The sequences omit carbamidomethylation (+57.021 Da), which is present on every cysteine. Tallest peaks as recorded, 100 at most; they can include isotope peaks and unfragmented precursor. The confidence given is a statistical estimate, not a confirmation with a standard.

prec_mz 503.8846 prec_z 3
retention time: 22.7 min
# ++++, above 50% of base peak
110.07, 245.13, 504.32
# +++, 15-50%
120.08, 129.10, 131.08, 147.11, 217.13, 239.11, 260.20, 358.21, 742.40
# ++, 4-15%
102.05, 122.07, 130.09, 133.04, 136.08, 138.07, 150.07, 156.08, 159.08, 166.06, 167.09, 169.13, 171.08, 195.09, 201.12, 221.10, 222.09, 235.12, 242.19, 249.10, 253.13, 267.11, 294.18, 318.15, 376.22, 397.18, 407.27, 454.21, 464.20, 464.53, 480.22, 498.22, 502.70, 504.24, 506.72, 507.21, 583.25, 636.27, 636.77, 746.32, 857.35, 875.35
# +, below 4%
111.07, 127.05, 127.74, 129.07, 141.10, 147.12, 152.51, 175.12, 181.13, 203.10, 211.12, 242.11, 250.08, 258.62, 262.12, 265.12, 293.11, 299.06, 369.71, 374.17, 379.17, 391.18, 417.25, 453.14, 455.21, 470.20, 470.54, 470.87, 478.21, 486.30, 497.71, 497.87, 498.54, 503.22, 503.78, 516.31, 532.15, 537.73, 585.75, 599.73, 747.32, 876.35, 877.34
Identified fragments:
147.11,y(1)
294.18,y(2)
454.21,y(3)
583.25,y(4)
746.32,y(5)
875.35,y(6)
506.72,y(7)^2+
585.75,y(9)^2+
636.27,y(10)^2+
470.20,y(11)^3+
239.11,b(2)
498.22,b(5)
318.15,b(6)^2+
464.20,b(8)^2+
129.10,y(1)-H2O
130.09,y(1)-NH3
857.35,y(6)-H2O
497.71,y(7)-H2O^2+
221.10,b(2)-H2O
480.22,b(5)-H2O
599.73,b(10)-H2O^2+
211.12,a(2)
497.87,prec-H2O^3+
397.18,internal HTSA
102.05,Imm-E
110.07,Imm-H
120.08,Imm-F
133.04,Imm-C(cam)
136.08,Imm-Y
111.07,Imm-H M+1
470.54,y(11)^3+ M+1
470.87,y(11)^3+ M+2
507.21,y(7)^2+ M+1
636.77,y(10)^2+ M+1
747.32,y(5) M+1
876.35,y(6) M+1
Best candidate: THTSAHEYECFK
Confidence: 0.99
Modifications: only the fixed ones
Elemental formula: C65H92N18O22S
Monoisotopic mass: 1508.6354 Da
Precursor error: -2.3 ppm
Intensity explained: 40%
Bond coverage: 10 of 11
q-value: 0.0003
Protein: Phenylalanine--tRNA ligase, mitochondrial (DASC09_031370, A0AAV5QMQ2)
Residues: 131-142
Measured neutral mass: 1508.632 Da

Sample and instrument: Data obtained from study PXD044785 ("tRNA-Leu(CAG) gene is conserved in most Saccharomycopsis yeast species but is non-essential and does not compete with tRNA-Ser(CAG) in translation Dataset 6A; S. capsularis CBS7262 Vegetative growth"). The sample material stems from Saccharomycopsis capsularis. Experimental condition: strain: CBS7262; material: cells; time: vegetative growth, 3 days; medium: YPD agar. Enzymatic digestion was performed using trypsin. Fragmentation by HCD; spectra measured on Q Exactive.